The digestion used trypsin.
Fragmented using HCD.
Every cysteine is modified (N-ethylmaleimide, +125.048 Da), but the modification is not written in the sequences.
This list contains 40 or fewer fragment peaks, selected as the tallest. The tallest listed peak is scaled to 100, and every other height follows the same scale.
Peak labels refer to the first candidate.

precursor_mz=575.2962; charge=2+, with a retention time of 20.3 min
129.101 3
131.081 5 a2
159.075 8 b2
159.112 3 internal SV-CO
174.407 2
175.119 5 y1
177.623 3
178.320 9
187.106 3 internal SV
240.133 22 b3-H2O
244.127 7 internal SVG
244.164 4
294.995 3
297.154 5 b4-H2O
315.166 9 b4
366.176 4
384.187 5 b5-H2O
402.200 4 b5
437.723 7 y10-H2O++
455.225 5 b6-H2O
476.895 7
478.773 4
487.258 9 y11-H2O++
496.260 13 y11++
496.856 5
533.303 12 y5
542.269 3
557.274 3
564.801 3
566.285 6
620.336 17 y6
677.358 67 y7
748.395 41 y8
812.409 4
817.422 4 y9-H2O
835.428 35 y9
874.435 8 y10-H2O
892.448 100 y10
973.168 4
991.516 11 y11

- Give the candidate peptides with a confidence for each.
  ASVGSAGSGSTIR
How sure: 99%